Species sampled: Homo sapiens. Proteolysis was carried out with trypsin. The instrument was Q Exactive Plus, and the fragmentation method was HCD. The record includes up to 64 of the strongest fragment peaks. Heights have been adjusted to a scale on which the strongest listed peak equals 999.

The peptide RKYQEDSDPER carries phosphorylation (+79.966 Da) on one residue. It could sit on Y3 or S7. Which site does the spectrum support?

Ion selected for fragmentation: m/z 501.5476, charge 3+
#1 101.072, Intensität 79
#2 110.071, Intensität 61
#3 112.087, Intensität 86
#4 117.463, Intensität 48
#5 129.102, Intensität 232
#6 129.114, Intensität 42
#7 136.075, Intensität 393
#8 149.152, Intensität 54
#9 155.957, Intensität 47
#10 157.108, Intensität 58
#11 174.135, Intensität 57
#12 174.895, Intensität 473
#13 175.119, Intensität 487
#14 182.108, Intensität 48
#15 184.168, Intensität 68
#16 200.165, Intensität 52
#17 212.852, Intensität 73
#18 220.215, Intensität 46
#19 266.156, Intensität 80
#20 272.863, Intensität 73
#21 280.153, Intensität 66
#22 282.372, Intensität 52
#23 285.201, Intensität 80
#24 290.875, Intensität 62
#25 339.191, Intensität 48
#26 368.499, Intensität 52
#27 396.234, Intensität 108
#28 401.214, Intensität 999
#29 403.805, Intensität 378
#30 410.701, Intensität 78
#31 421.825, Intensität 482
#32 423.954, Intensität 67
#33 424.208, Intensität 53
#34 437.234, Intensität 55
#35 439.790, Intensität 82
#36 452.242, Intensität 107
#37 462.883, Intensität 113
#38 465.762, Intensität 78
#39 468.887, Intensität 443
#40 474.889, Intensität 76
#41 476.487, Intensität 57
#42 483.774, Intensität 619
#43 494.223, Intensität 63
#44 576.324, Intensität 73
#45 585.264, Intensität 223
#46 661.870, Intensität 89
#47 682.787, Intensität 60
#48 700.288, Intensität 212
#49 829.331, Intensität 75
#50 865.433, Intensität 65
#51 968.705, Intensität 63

The ion evidence from b6++ at 410.701 and b4+ at 576.324 matches a modified S7 and not a modification on Y3. The modification is on S7: RKYQEDS[Phospho]DPER.

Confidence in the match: 0.99
What each peak is: 401.21 y3+, 175.12 y1+, 468.89 precursor-H3PO4+++, 136.08 immonium Y, 585.26 y5-H3PO4+, 700.29 y6-H3PO4+, 112.09 immonium R-NH3, 285.20 b2+, 101.07 immonium Q, 410.70 b6++, 829.33 y7-H3PO4+, 576.32 b4+, 280.15 b4-NH3++, 157.11 y1-H2O+, 129.11 a1+